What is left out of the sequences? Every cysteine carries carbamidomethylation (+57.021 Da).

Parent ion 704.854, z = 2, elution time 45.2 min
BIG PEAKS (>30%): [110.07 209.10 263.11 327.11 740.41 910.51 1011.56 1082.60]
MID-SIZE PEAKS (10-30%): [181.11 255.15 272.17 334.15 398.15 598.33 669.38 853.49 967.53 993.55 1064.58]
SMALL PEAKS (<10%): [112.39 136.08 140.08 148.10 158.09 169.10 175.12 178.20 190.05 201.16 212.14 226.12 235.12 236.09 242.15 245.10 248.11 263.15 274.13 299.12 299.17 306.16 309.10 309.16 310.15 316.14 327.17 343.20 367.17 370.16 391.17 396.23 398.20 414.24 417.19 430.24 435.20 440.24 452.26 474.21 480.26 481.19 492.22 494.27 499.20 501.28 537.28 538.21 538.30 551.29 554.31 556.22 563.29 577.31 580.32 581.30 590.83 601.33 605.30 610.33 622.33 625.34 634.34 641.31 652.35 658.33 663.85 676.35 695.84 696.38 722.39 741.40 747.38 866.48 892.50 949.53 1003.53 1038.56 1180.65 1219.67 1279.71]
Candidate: (+42.01)-M(+15.99)HATGLAAPAGTPR
Assignment confidence: 0.99
Mods: acetylation on the N-terminus and oxidation on M1 | Formula: C59H97N19O19S | Calculated monoisotopic mass: 1407.6929 Da | Cleavages seen: 11 of 13 | Protein's organism: Mus musculus
Fragment assignments:
110.07: Imm-H
158.09: y1-NH3
169.10: int(AP)
175.12: y1
181.11: int(HA-CO)
190.05: b1
209.10: int(HA)
226.12: int(PAG)
242.15: int(GLA)
255.15: y2-NH3
263.11: b2-CH4SO
272.17: y2
299.12: a2
309.10: b2-H2O
310.15: int(HAT)
327.11: b2
327.17: int(PAGT)
334.15: b3-CH4SO
343.20: int(ATGL)
367.17: int(HATG)
370.16: a3
398.15: b3
430.24: y4
435.20: b4-CH4SO
481.19: b4-H2O
492.22: b5-CH4SO
499.20: b4
501.28: y5
538.21: b5-H2O
556.22: b5
580.32: y6-H2O
581.30: y6-NH3
598.33: y6
601.33: y13-H2O 2+
605.30: b6-CH4SO
610.33: y13 2+
676.35: b7-CH4SO
722.39: y8-H2O
740.41: y8
747.38: b8-CH4SO
853.49: y9
892.50: y10-H2O
910.51: y10
993.55: y11-H2O
1011.56: y11
1064.58: y12-H2O
1082.60: y12
1219.67: y13

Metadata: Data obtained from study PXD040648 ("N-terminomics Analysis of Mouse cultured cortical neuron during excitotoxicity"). Sample species: Mus musculus. Cleavage enzyme: trypsin. Precursors were fragmented using HCD; instrument: LTQ Orbitrap.